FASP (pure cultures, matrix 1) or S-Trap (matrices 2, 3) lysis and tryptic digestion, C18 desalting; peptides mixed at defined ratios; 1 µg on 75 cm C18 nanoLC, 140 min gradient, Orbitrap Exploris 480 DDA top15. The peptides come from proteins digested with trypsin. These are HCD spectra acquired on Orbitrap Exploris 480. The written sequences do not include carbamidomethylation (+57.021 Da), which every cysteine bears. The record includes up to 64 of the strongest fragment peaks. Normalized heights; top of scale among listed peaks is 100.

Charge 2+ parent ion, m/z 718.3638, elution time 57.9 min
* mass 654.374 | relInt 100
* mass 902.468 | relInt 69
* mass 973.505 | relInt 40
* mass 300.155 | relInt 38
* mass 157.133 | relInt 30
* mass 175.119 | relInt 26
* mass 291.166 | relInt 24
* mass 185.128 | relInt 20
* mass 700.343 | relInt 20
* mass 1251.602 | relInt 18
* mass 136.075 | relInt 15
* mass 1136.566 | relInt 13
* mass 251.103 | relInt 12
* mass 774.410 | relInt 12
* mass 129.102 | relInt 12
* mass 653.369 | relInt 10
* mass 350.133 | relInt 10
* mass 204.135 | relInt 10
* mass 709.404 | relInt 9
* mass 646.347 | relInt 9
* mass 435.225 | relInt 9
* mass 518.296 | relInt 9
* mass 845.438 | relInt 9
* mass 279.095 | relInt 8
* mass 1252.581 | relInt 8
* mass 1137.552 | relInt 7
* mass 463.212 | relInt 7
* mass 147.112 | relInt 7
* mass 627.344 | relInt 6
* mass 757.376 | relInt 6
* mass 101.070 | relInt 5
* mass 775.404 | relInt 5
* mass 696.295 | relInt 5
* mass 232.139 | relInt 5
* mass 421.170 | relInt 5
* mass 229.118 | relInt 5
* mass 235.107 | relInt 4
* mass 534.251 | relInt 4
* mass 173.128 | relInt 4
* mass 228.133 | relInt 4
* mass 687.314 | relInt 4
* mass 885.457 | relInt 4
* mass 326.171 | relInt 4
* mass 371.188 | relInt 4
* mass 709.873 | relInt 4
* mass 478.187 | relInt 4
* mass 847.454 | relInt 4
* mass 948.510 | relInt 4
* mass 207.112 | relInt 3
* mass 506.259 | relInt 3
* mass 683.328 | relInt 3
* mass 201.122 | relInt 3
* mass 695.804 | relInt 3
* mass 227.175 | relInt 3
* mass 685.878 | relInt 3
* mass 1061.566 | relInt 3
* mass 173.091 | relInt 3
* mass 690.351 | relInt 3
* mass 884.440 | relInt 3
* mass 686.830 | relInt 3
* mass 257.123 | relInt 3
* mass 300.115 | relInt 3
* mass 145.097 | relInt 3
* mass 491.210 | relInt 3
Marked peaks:
147.112 y1
204.135 y2
291.166 y3
518.296 y5
646.347 y6
774.410 y7
845.438 y8
902.468 y9
973.505 y10
1136.566 y11
1251.602 y12
185.128 b2
300.155 b3
463.212 b4
534.251 b5
129.102 y1-H2O
757.376 y7-NH3
885.457 y9-NH3
157.133 a2
435.225 a4
506.259 a5
173.128 internal IS-CO
201.122 internal IS
207.112 internal YA-CO
228.133 internal NI
229.118 internal LD
235.107 internal YA
251.103 internal DY-CO
257.123 internal QQ
279.095 internal DY
350.133 internal DYA
101.070 immonium Q
136.075 immonium Y
Leading candidate: ALDYAGAQQNISGK, confident, 99%
Modified residues: none; Theoretical neutral mass: 1434.7103 Da; Precursor mass error: +1.9 ppm; Share of listed intensity explained: 62%; Cleavages seen: 11 of 13; Residues whose order the peaks leave open: A1-L2, N10-I11